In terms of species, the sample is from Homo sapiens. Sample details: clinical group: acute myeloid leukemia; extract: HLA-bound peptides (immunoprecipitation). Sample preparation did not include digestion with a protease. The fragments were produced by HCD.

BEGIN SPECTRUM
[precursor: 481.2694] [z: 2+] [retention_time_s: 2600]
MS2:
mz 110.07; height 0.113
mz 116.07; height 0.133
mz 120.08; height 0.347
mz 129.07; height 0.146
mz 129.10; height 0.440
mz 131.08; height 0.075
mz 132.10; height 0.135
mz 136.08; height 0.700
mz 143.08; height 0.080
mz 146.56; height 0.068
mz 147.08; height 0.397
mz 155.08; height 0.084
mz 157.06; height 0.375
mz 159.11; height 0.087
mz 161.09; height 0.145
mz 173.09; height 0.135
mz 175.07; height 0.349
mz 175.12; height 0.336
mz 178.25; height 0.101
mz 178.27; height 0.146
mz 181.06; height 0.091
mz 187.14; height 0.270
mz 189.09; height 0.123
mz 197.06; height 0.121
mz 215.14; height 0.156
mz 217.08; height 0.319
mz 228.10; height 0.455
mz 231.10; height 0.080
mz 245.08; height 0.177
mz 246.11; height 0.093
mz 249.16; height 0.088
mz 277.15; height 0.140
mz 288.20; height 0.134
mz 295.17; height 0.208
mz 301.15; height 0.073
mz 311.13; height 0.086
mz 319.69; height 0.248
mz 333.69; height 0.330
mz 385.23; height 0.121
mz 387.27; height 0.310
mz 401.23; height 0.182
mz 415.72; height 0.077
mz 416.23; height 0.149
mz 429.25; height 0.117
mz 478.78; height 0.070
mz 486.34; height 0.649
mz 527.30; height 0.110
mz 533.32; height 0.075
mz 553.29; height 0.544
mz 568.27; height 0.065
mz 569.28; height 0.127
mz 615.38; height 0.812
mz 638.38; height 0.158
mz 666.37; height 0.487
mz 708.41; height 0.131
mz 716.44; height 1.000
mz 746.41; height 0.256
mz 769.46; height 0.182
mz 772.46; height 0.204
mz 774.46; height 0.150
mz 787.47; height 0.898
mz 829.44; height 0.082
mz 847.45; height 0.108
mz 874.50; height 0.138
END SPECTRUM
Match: SSATEVVLR
Reliability: 0.99
Formula: C40H72N12O15; Bonds covered: 8 of 8; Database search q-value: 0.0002; Observed mass: 960.524 Da
Annotation: 175.12 y1+, 288.20 y2+, 387.27 y3+, 486.34 y4+, 615.38 y5+, 716.44 y6+, 787.47 y7+, 874.50 y8+, 175.07 b2+, 246.11 b3+, 769.46 y7-H2O+, 385.23 y7-H2O++, 157.06 b2-H2O+, 228.10 b3-H2O+, 147.08 a2+, 155.08 int(AT-H2O), 173.09 int(AT), 231.10 int(TE)